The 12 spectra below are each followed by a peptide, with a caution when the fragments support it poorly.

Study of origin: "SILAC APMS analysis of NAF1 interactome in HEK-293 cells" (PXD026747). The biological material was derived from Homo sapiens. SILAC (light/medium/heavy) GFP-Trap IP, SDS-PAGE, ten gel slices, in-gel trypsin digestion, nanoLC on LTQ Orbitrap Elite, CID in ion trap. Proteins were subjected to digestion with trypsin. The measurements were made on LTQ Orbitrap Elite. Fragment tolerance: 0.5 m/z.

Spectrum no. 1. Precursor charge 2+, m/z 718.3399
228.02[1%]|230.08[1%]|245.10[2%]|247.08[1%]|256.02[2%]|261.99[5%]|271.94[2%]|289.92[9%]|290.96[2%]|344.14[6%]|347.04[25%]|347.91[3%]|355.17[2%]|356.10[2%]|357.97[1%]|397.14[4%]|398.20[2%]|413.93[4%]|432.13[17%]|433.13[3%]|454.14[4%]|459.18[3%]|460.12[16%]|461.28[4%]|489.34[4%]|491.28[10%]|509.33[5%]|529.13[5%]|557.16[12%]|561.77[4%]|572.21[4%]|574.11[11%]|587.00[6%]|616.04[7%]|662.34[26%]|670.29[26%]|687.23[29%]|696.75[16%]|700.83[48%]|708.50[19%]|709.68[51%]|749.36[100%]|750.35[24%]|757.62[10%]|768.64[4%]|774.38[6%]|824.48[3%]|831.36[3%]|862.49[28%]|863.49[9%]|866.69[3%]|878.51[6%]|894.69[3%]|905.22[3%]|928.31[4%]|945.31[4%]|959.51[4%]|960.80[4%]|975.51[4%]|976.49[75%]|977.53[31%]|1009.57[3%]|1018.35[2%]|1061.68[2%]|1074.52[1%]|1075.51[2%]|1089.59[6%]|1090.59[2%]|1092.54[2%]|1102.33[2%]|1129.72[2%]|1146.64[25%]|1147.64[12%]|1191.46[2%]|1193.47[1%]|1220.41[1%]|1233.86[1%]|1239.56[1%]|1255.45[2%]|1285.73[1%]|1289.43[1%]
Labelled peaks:
| m/z | ion |
|---|---|
| 344.14 | y2 +YR(+6) |
| 491.28 | y3 +F |
| 662.34 | y5 +GN |
| 749.36 | y6 +S |
| 862.49 | y7 +I |
| 976.49 | y8 +N |
| 1089.59 | y9 +I |
| 1146.64 | y10 +G |
| 289.92 | b2 +C(cam)E |
| 347.04 | b3 +G |
| 460.12 | b4 +I |
| 687.23 | b6 +NI |
| 774.38 | b7 +S |
| 831.36 | b8 +G |
| 945.31 | b9 +N |
| 1255.45 | b11 +FY |
| 959.51 | y8-NH3 |
| 557.16 | b5-NH3 |
| 670.29 | b6-NH3 |
| 928.31 | b9-NH3 |
| 1075.51 | b10-NH3 |
| 261.99 | a2 |
| 432.13 | a4 or y7(2+) |
| 574.11 | b5 or y10(2+) |
| 709.68 | precursor-H2O(2+) |
| 461.28 | b4+i |
| 750.35 | y6+i |
| 863.49 | y7+i |
| 977.53 | y8+i |
| 1090.59 | y9+i |
| 1147.64 | y10+i |
Sequence: C(cam)EGINISGNFYR(+6) (confidence 99%)
Formula: C55[13C]6H92N18O20S
Theoretical neutral mass: 1434.6657 Da
Error: -0.3 ppm
Matched intensity: 73%
Backbone bonds with an ion: 10 of 11
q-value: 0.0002
Measured neutral mass: 1434.665 Da

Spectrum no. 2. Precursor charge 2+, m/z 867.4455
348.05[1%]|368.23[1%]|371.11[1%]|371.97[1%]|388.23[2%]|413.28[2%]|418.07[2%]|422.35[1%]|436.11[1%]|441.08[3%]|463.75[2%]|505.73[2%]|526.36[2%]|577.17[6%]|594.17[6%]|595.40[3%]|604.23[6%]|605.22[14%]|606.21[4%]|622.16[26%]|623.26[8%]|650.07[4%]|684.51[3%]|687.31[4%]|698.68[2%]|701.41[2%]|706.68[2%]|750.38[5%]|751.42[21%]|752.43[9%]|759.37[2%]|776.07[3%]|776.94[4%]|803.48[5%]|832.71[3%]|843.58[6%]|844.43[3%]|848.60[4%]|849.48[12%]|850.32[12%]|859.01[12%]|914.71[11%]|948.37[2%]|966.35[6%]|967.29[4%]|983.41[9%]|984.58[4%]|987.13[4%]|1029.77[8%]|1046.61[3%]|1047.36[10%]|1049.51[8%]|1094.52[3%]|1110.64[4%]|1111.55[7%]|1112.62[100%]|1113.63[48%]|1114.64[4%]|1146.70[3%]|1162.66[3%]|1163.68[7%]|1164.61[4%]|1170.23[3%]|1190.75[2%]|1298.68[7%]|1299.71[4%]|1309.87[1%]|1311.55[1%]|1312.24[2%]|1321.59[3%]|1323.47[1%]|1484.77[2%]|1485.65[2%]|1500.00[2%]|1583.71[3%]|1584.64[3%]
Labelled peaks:
| m/z | ion |
|---|---|
| 413.28 | y3 +YVK(+4) |
| 526.36 | y4 +L |
| 751.42 | y6 +PQ |
| 1112.62 | y9 +PTY |
| 1298.68 | y10 +W |
| 750.38 | y12(2+) +SN |
| 622.16 | b5 |
| 983.41 | b8 +PTY |
| 1321.59 | b11 +PQL |
| 1484.77 | b12 +Y |
| 1583.71 | b13 +V |
| 1094.52 | y9-H2O |
| 418.07 | b4-H2O |
| 604.23 | b5-H2O |
| 605.22 | b5-NH3 |
| 966.35 | b8-NH3 |
| 594.17 | a5 |
| 606.21 | b5-NH3+i |
| 623.26 | b5+i |
| 752.43 | y6+i |
| 967.29 | b8-NH3+i |
| 984.58 | b8+i |
| 1113.63 | y9+i |
| 1299.71 | y10+i |
| 1485.65 | b12+i |
| 1584.64 | b13+i |
Sequence: AYSNWPTYPQLYVK(+4) (confidence 99%)
Formula: C84H112[2H]4N18O22
Theoretical neutral mass: 1732.8763 Da
Error: +0.1 ppm
Matched intensity: 60%
Backbone bonds with an ion: 8 of 13
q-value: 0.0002
Measured neutral mass: 1732.876 Da

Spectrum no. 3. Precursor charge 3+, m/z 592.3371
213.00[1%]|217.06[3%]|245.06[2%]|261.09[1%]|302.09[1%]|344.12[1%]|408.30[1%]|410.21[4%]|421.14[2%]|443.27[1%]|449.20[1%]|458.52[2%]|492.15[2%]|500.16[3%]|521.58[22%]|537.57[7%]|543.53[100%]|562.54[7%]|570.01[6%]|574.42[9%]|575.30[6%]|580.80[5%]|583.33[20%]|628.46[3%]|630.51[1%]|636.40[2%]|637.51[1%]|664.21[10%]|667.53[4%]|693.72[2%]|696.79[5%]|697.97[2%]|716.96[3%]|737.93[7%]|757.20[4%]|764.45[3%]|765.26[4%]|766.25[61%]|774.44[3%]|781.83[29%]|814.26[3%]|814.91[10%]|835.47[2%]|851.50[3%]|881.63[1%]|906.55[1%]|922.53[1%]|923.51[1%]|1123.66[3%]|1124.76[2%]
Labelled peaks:
| m/z | ion |
|---|---|
| 1123.66 | y10 |
| 562.54 | y10(2+) |
| 628.46 | y11(2+) +K(+4) |
| 766.25 | y14(2+) +GFA |
| 814.91 | y15(2+) +P |
| 543.53 | y15(3+) |
| 245.06 | b2 +FP |
| 851.50 | y7-NH3 |
| 217.06 | a2 |
| 664.21 | y12(2+) or b12(2+) |
| 1124.76 | y10+i |
Sequence: FPGFAK(+4)PGTEQYLLAK(+4) (confidence 60%)
Measured neutral mass: 1773.989 Da

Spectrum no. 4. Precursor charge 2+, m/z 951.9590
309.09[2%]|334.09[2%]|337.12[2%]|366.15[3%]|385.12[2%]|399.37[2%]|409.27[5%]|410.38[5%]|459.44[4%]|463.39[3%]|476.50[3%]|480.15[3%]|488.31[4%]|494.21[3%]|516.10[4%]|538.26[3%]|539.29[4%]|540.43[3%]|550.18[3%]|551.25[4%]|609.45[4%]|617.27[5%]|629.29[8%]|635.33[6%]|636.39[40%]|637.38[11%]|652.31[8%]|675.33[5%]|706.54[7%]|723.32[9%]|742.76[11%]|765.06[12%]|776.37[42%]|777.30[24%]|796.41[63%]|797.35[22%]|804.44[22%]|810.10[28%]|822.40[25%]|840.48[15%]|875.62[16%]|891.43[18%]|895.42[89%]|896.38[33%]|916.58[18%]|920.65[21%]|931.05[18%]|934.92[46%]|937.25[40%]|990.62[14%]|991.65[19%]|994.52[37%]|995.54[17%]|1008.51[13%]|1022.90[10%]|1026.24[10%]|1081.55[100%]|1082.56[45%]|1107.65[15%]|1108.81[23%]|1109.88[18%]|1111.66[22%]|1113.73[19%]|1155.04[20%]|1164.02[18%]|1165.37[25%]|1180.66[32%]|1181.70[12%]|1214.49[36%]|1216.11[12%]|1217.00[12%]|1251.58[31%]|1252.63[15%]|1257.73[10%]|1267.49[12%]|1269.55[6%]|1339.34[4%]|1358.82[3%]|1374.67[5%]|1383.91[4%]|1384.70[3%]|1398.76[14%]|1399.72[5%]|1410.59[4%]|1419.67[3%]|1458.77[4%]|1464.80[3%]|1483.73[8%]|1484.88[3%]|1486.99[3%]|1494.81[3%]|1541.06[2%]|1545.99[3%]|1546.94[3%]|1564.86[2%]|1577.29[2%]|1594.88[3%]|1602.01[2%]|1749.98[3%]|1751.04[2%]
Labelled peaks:
| m/z | ion |
|---|---|
| 309.09 | y3 +GAR(+6) |
| 539.29 | y5 +ET |
| 636.39 | y6 +P |
| 796.41 | y7 +C(cam) |
| 895.42 | y8 +V |
| 994.52 | y9 +V |
| 1081.55 | y10 +S |
| 1180.66 | y11 +V |
| 1251.58 | y12 +A |
| 1398.76 | y13 +F |
| 652.31 | b6 |
| 723.32 | b7 +A |
| 822.40 | b8 +V |
| 1008.51 | b10 +SV |
| 1107.65 | b11 +V |
| 1267.49 | b12 +C(cam) |
| 1594.88 | b15 +PET |
| 488.31 | b5-NH3 |
| 635.33 | b6-NH3 |
| 804.44 | b8-H2O |
| 891.43 | b9-H2O |
| 637.38 | y6+i |
| 797.35 | y7+i |
| 896.38 | y8+i |
| 995.54 | y9+i |
| 1082.56 | y10+i |
| 1181.70 | y11+i |
| 1252.63 | y12+i |
| 1399.72 | y13+i |
Sequence: GDGQFFAVSVVC(cam)PETGAR(+6) (confidence 99%)
Formula: C76[13C]6H125N23O27S
Theoretical neutral mass: 1901.9037 Da
Error: -0.1 ppm
Matched intensity: 50%
Backbone bonds with an ion: 10 of 17
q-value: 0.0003
Measured neutral mass: 1901.903 Da

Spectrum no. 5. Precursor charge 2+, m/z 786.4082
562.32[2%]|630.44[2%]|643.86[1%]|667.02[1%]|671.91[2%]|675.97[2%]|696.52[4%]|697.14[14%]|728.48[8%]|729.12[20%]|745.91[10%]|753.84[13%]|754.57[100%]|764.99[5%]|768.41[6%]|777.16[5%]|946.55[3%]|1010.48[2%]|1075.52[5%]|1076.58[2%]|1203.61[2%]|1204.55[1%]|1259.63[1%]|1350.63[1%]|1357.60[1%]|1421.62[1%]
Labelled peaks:
| m/z | ion |
|---|---|
| 729.12 | y13(2+) |
| 562.32 | b5 |
| 946.55 | b9 |
| 1075.52 | b10 +E |
| 1203.61 | b11 +Q |
| 1350.63 | b12 +M(ox) |
| 675.97 | b12(2+) |
| 1421.62 | b13 +A |
| 728.48 | b7-H2O |
| 1076.58 | b10+i |
| 1204.55 | b11+i |
Sequence: DNGIR(+6)PSSLEQM(ox)AK(+4) (confidence 99%)
Formula: C57[13C]6H104[2H]4N20O24S
Theoretical neutral mass: 1570.8018 Da
Error: +0.0 ppm
Matched intensity: 22%
Backbone bonds with an ion: 7 of 13
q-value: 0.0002
Measured neutral mass: 1570.802 Da

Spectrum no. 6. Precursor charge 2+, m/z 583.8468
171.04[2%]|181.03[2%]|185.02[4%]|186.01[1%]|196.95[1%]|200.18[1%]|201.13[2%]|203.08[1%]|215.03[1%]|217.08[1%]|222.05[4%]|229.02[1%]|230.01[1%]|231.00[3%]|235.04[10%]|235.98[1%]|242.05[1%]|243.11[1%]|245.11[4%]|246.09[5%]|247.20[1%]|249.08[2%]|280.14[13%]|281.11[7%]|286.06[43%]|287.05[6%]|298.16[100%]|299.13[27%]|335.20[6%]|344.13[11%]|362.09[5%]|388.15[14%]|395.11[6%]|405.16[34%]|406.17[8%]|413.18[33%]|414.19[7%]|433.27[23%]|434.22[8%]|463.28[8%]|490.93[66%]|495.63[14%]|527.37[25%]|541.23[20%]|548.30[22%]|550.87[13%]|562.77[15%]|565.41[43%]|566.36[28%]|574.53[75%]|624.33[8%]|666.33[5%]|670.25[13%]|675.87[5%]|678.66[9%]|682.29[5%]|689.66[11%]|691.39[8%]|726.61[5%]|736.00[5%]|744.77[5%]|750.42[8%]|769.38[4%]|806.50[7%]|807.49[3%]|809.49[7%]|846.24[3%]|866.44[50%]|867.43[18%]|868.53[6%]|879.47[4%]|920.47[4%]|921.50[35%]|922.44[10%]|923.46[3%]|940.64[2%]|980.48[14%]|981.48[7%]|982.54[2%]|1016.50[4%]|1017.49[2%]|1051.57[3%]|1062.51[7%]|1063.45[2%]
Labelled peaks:
| m/z | ion |
|---|---|
| 463.28 | y4 |
| 691.39 | y6 +EV |
| 806.50 | y7 +D |
| 921.50 | y8 +D |
| 527.37 | y9(2+) +K(+4) |
| 388.15 | b7(2+) |
| 1016.50 | b9 +QL |
| 344.13 | b3-NH3 |
| 574.53 | precursor-H2O(2+) |
| 807.49 | y7+i |
| 922.44 | y8+i |
| 1017.49 | b9+i |
Sequence: LK(+4)DDEVAQLK(+4) (confidence 99%)
Formula: C50H79[2H]8N13O18
Theoretical neutral mass: 1165.6794 Da
Error: -0.3 ppm
Matched intensity: 20%
Backbone bonds with an ion: 7 of 9
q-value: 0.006
Measured neutral mass: 1165.679 Da

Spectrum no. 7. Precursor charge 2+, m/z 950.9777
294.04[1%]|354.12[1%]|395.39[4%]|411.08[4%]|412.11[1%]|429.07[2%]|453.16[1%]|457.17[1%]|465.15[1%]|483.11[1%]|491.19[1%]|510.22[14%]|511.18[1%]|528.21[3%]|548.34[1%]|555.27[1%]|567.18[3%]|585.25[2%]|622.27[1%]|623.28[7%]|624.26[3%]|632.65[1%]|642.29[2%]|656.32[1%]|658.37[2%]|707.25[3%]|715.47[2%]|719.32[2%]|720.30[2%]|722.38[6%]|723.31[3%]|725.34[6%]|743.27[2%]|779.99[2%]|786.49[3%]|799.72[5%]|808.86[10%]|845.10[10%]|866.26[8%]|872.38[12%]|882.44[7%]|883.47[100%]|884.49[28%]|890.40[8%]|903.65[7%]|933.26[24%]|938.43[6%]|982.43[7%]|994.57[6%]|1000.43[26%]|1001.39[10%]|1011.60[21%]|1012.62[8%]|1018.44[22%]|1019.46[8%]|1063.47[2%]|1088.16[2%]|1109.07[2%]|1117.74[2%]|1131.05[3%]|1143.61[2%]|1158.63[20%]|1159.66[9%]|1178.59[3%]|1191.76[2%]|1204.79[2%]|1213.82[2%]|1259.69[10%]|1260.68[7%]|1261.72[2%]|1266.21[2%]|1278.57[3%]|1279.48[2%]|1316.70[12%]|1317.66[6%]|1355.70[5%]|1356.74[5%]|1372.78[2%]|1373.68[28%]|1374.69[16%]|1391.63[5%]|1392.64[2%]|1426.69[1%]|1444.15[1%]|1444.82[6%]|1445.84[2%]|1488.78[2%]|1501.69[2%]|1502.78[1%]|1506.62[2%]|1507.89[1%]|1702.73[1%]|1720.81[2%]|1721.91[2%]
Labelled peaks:
| m/z | ion |
|---|---|
| 395.39 | y3 +TLR(+6) |
| 623.28 | y5 +LD |
| 786.49 | y6 +Y |
| 883.47 | y7 +P |
| 1011.60 | y8 +Q |
| 1158.63 | y9 +F |
| 1259.69 | y10 +T |
| 1316.70 | y11 +G |
| 1373.68 | y12 +G |
| 1444.82 | y13 +A |
| 1501.69 | y14 +G |
| 779.99 | y15(2+) +G |
| 808.86 | y16(2+) +G |
| 866.26 | y17(2+) +D |
| 528.21 | b7 |
| 585.25 | b8 +G |
| 642.29 | b9 +G |
| 743.27 | b10 +T |
| 890.40 | b11 +F |
| 1018.44 | b12 +Q |
| 1278.57 | b14 +PY |
| 1391.63 | b15 +L |
| 1506.62 | b16 +D |
| 1720.81 | b18 +TL |
| 994.57 | y8-NH3 |
| 1355.70 | y12-H2O |
| 567.18 | b8-H2O |
| 725.34 | b10-H2O |
| 872.38 | b11-H2O |
| 1000.43 | b12-H2O |
| 510.22 | b7-H2O or y4 |
| 884.49 | y7+i |
| 1012.62 | y8+i |
| 1019.46 | b12+i |
| 1159.66 | y9+i |
| 1279.48 | b14+i |
| 1317.66 | y11+i |
| 1374.69 | y12+i |
| 1392.64 | b15+i |
| 1445.84 | y13+i |
| 1502.78 | y14+i |
| 1721.91 | b18+i |
Sequence: VADGGGAGGTFQPYLDTLR(+6) (confidence 99%)
Formula: C77[13C]6H127N23O28
Theoretical neutral mass: 1899.9422 Da
Error: -0.7 ppm
Matched intensity: 72%
Backbone bonds with an ion: 16 of 18
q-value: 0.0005
Measured neutral mass: 1899.941 Da

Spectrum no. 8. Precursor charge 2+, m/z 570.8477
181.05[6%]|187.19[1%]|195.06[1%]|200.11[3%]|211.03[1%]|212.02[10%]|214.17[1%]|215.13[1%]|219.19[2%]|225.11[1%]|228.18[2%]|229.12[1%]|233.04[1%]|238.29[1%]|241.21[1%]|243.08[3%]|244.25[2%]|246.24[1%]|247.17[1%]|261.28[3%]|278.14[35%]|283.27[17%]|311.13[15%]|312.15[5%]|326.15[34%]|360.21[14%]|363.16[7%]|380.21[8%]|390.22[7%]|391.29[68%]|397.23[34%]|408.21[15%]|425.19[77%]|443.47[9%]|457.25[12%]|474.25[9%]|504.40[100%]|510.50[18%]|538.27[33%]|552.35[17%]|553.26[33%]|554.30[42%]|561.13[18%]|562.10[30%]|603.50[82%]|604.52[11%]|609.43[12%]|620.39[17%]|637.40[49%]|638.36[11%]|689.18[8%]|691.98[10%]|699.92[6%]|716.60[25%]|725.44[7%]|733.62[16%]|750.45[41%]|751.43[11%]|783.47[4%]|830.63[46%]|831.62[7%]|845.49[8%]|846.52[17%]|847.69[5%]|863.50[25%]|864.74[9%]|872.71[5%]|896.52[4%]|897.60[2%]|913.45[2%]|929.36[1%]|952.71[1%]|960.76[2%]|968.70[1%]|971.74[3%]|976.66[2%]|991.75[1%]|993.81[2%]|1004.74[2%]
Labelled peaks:
| m/z | ion |
|---|---|
| 181.05 | y1 +R(+6) |
| 278.14 | y2 +P |
| 391.29 | y3 +L |
| 504.40 | y4 +L |
| 603.50 | y5 +V |
| 716.60 | y6 +L |
| 830.63 | y7 +N |
| 311.13 | b2 +FY |
| 425.19 | b3 +N |
| 538.27 | b4 +L |
| 637.40 | b5 +V |
| 750.45 | b6 +L |
| 863.50 | b7 +L |
| 261.28 | y2-NH3 |
| 408.21 | b3-NH3 |
| 620.39 | b5-NH3 |
| 845.49 | b7-H2O |
| 846.52 | b7-NH3 |
| 283.27 | a2 |
| 397.23 | a3 |
| 562.10 | precursor-H2O(2+) |
| 604.52 | y5+i |
| 638.36 | b5+i |
| 751.43 | b6+i |
| 831.62 | y7+i |
| 847.69 | b7-NH3+i |
Sequence: FYNLVLLPR(+6) (confidence 99%)
Formula: C50[13C]6H87N13O12
Theoretical neutral mass: 1139.6798 Da
Error: +0.9 ppm
Matched intensity: 68%
Backbone bonds with an ion: 7 of 8
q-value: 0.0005
Measured neutral mass: 1139.681 Da

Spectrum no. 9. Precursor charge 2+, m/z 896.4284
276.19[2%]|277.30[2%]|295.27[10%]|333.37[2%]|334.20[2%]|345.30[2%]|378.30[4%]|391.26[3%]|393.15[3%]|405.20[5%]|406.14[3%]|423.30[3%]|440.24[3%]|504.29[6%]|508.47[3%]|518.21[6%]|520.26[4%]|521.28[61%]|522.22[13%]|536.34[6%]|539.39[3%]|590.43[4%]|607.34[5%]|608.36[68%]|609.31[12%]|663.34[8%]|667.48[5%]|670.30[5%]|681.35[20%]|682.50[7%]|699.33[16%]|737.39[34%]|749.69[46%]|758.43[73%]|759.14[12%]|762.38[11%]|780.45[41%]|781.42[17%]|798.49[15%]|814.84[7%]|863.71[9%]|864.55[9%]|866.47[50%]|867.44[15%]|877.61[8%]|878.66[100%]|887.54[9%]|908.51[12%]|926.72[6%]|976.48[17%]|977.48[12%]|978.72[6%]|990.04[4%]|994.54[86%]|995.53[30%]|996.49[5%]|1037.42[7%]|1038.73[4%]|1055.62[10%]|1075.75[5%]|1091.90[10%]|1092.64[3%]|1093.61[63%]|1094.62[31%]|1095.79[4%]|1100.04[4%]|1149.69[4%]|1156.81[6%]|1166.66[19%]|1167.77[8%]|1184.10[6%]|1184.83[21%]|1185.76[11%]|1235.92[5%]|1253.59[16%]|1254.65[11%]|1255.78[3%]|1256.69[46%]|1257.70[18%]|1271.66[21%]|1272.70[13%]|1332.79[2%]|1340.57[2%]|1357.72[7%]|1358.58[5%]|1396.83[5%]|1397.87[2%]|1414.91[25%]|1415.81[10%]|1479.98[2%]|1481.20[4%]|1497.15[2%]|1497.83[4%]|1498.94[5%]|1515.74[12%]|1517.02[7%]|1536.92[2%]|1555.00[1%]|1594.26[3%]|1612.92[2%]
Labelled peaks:
| m/z | ion |
|---|---|
| 295.27 | y3 +GGR(+6) |
| 521.28 | y5 +PE |
| 608.36 | y6 +S |
| 737.39 | y7 +E |
| 866.47 | y8 +E |
| 994.54 | y9 +Q |
| 1093.61 | y10 +V |
| 1256.69 | y11 +Y |
| 1357.72 | y12 +T |
| 1414.91 | y13 +G |
| 1515.74 | y14 +T |
| 758.43 | y14(2+) |
| 378.30 | b3 +YLT |
| 536.34 | b5 +GT |
| 699.33 | b6 +Y |
| 798.49 | b7 +V |
| 1055.62 | b9 +QE |
| 1271.66 | b11 +ES |
| 504.29 | y5-NH3 |
| 590.43 | y6-H2O |
| 976.48 | y9-H2O |
| 1396.83 | y13-H2O |
| 681.35 | b6-H2O |
| 780.45 | b7-H2O |
| 908.51 | b8-H2O |
| 1166.66 | b10-H2O |
| 1253.59 | b11-H2O |
| 508.47 | a5 |
| 887.54 | precursor-H2O(2+) |
| 522.22 | y5+i |
| 609.31 | y6+i |
| 682.50 | b6-H2O+i |
| 781.42 | b7-H2O+i |
| 867.44 | y8+i |
| 995.53 | y9+i |
| 1094.62 | y10+i |
| 1167.77 | b10-H2O+i |
| 1257.70 | y11+i |
| 1272.70 | b11+i |
| 1358.58 | y12+i |
| 1397.87 | y13-H2O+i |
| 1415.81 | y13+i |
Sequence: YLTGTYVQEESPEGGR(+6) (confidence 99%)
Formula: C71[13C]6H116N20O29
Theoretical neutral mass: 1790.8418 Da
Error: +0.2 ppm
Matched intensity: 68%
Backbone bonds with an ion: 11 of 15
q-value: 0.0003
Measured neutral mass: 1790.842 Da

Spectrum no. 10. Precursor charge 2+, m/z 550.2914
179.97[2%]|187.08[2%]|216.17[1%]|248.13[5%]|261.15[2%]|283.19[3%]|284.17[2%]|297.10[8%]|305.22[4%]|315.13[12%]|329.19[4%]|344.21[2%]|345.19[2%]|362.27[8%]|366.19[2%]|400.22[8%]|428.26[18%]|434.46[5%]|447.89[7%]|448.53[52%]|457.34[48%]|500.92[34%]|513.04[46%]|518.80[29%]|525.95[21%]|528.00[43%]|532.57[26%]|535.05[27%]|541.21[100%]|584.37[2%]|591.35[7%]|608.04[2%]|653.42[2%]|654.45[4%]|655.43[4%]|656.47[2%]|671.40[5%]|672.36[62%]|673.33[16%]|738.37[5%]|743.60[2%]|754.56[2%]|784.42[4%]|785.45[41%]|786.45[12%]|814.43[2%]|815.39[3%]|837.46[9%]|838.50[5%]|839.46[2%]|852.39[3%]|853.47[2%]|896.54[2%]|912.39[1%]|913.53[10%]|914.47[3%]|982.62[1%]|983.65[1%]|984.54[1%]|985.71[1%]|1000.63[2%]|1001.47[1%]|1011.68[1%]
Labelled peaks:
| m/z | ion |
|---|---|
| 248.13 | y2 +PK(+4) |
| 362.27 | y3 +N |
| 672.36 | y5 +YM(ox) |
| 785.45 | y6 +L |
| 913.53 | y7 +Q |
| 457.34 | y7(2+) |
| 500.92 | y8(2+) +S |
| 315.13 | b3 +VSQ |
| 428.26 | b4 +L |
| 591.35 | b5 +Y |
| 738.37 | b6 +M(ox) |
| 852.39 | b7 +N |
| 345.19 | y3-NH3 |
| 654.45 | y5-H2O |
| 297.10 | b3-H2O |
| 541.21 | precursor-H2O(2+) |
| 673.33 | y5+i |
| 786.45 | y6+i |
| 914.47 | y7+i |
Sequence: VSQLYM(ox)NPK(+4) (confidence 99%)
Formula: C48H74[2H]4N12O15S
Theoretical neutral mass: 1098.5681 Da
Error: +0.1 ppm
Matched intensity: 53%
Backbone bonds with an ion: 7 of 8
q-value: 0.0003
Measured neutral mass: 1098.568 Da

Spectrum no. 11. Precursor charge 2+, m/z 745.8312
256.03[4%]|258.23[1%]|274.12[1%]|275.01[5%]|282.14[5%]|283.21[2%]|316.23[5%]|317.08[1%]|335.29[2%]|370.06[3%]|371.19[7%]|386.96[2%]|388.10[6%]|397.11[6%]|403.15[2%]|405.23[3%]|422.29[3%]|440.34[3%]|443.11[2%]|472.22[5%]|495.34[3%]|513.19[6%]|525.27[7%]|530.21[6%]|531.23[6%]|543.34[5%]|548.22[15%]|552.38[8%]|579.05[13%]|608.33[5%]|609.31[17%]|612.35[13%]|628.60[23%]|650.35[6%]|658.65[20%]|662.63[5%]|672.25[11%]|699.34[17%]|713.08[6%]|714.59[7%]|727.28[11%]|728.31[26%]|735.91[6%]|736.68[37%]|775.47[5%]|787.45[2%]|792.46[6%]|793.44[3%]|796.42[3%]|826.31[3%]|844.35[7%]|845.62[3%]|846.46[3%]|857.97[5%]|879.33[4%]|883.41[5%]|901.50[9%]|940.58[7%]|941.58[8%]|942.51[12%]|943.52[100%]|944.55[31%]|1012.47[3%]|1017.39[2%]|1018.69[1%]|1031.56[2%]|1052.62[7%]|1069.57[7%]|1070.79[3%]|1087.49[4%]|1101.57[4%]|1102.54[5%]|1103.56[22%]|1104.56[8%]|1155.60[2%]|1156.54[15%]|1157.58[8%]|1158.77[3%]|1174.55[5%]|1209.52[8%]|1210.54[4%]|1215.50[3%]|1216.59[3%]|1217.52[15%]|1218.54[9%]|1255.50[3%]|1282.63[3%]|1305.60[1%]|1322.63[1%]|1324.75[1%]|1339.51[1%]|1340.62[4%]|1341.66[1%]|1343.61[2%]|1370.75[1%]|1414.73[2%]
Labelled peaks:
| m/z | ion |
|---|---|
| 282.14 | y2 +MK(+4) |
| 397.11 | y3 +D |
| 525.27 | y4 +Q |
| 612.35 | y5 +S |
| 699.34 | y6 +S |
| 943.52 | y8 +PF |
| 472.22 | y8(2+) |
| 1103.56 | y9 +C(cam) |
| 552.38 | y9(2+) |
| 1217.52 | y10 +N |
| 609.31 | y10(2+) |
| 548.22 | b5 |
| 792.46 | b7 +PF |
| 879.33 | b8 +S |
| 1209.52 | b11 +SQD |
| 1340.62 | b12 +M |
| 371.19 | b4-NH3 |
| 530.21 | b5-H2O |
| 736.68 | precursor-H2O(2+) |
| 793.44 | b7+i |
| 944.55 | y8+i |
| 1104.56 | y9+i |
| 1210.54 | b11+i |
| 1218.54 | y10+i |
| 1341.66 | b12+i |
Sequence: SSVNC(cam)PFSSQDMK(+4) (confidence 99%)
Formula: C60H91[2H]4N17O23S2
Theoretical neutral mass: 1489.6479 Da
Error: -0.1 ppm
Matched intensity: 49%
Backbone bonds with an ion: 9 of 12
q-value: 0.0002
Measured neutral mass: 1489.648 Da

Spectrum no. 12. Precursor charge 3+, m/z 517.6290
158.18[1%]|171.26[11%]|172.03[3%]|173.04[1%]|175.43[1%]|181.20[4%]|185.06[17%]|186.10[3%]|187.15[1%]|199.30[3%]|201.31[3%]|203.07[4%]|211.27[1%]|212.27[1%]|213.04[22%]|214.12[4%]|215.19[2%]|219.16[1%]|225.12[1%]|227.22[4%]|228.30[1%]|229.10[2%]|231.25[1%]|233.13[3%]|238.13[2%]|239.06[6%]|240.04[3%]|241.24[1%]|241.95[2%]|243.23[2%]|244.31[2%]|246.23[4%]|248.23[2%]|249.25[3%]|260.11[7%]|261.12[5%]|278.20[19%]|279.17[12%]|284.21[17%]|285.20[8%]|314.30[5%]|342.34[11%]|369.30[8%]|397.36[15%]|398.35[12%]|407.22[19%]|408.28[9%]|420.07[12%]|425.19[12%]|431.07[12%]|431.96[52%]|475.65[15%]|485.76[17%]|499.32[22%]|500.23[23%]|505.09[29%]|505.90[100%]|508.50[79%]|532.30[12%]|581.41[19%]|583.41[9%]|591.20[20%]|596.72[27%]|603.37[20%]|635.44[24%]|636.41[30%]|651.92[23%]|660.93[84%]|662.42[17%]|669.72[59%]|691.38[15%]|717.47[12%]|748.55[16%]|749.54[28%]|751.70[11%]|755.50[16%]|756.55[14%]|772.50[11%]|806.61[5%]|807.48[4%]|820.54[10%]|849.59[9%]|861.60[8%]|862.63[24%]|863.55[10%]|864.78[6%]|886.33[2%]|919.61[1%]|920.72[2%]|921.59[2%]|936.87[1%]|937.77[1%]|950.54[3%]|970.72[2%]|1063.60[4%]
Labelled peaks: -
Sequence: no reliable match
Measured neutral mass: 1549.865 Da